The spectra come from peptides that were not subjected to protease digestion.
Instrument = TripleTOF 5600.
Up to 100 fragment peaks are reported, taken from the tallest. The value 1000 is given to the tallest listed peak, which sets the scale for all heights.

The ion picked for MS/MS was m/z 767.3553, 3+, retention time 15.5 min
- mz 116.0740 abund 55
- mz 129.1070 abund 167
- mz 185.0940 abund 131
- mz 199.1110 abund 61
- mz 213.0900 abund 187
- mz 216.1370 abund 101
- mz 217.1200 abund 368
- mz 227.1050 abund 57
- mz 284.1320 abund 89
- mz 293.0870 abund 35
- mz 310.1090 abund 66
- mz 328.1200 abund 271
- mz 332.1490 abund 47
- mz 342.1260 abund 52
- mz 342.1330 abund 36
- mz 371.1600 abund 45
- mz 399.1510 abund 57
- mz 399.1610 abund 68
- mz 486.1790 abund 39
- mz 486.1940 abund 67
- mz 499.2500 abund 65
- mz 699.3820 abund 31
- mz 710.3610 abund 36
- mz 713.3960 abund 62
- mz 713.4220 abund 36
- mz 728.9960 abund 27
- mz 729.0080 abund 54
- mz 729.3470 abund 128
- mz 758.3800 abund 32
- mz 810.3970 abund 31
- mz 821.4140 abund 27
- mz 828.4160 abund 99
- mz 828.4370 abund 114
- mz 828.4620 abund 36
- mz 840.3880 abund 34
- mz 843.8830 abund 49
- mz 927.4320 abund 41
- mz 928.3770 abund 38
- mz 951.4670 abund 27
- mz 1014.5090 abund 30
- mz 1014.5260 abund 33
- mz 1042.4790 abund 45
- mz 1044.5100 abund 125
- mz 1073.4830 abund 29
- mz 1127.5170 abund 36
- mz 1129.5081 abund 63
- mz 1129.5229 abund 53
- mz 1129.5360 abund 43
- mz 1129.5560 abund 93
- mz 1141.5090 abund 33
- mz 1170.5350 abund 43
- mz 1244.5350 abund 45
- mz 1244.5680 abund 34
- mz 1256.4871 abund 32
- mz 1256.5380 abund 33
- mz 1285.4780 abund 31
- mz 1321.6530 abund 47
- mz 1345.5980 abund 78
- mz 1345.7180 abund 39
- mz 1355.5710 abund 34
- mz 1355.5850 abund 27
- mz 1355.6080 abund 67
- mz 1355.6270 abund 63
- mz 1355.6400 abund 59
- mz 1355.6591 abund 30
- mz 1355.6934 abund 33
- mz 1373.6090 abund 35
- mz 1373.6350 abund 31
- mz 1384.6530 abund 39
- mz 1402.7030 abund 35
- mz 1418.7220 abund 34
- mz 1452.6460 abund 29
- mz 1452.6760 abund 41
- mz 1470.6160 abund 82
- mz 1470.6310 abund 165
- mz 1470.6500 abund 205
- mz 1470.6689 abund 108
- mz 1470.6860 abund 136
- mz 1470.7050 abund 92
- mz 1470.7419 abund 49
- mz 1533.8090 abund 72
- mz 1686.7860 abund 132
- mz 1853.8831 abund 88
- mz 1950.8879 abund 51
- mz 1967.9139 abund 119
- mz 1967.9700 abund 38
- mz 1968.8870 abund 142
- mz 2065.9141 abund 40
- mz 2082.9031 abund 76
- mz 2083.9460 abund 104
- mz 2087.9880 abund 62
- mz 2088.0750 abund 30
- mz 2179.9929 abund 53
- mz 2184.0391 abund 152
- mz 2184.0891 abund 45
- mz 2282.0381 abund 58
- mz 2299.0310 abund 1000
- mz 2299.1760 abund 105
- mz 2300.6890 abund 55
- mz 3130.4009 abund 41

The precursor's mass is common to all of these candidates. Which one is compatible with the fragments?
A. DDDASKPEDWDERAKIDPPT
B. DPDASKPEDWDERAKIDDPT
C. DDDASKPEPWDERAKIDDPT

Choose B, DPDASKPEDWDERAKIDDPT. Totals of matched b and y ions: 3 for A, 20 for B and 11 for C.

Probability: 0.99
Labelled peaks: 217.1200 y2, 328.1200 b3, 213.0900 b2, 1968.8870 b17, 1686.7860 y14, 185.0940 a2, 729.3470 y19^3+ M+1, 1044.5100 y9, 2083.9460 b18, 284.1320 internal PDA, 1853.8831 b16, 1345.5980 y11, 310.1090 b3-H2O, 499.2500 internal PDASK, 2087.9880 y18, 199.1110 y2-H2O, 399.1510 b4, 729.0080 y19^3+, 1950.8879 b17-H2O, 843.8830 y14^2+, 332.1490 y3, 1042.4790 b18^2+, 371.1600 a4, 927.4320 b16^2+, 2065.9141 b18-H2O, 486.1790 b5, 342.1330 internal PED, 840.3880 b8, 1141.5090 b10, 1256.4871 b11, 951.4670 y16^2+